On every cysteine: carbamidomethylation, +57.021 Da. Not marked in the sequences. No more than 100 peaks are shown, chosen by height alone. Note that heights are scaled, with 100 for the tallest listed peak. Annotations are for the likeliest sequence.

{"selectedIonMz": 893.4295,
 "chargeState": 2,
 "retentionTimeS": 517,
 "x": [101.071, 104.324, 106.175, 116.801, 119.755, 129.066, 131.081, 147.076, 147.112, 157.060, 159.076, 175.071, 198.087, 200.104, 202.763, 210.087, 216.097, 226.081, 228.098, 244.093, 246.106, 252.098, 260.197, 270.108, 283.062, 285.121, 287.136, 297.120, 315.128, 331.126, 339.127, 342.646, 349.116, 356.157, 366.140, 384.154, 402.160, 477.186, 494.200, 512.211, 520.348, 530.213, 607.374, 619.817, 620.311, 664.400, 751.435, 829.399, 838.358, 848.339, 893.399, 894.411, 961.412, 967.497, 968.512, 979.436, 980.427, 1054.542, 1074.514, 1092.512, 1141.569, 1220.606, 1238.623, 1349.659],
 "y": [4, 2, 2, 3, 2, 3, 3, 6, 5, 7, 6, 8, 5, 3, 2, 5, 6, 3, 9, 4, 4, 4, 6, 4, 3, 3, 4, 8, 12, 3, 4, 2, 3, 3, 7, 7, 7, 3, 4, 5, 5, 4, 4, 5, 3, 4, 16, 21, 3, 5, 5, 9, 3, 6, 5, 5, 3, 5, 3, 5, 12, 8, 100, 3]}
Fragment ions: 147.112 -> y1; 260.197 -> y2; 520.348 -> y4; 607.374 -> y5; 664.400 -> y6; 751.435 -> y7; 967.497 -> y9; 1054.542 -> y10; 1141.569 -> y11; 1238.623 -> y12; 619.817 -> y12++; 159.076 -> b2; 246.106 -> b3; 1220.606 -> y12-H2O; 1349.659 -> y13-NH3; 228.098 -> b3-H2O; 315.128 -> b4-H2O; 402.160 -> b5-H2O; 530.213 -> b6-H2O; 131.081 -> a2; 147.076 -> int SS-CO; 157.060 -> int SS-H2O; 175.071 -> int SS; 198.087 -> int SQ-H2O; 216.097 -> int SQ; 101.071 -> Q immonium
Peptide: ASSSSQPSSSESGSFLLK
Estimated probability: 0.99
Molecular formula: C74H120N20O31
Calculated mass: 1784.8428 Da
Mass error: +0.9 ppm
Intensity explained: 61%
Bond coverage: 12 of 17
Precursor neutral mass: 1784.844 Da
Order not shown by the fragments: A1-S2, S4-Q6, S10-E11, F15-L16

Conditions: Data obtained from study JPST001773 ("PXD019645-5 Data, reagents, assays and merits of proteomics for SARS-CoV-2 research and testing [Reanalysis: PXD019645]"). The proteins underwent trypsin digestion. The measurements were made on Orbitrap Fusion Lumos.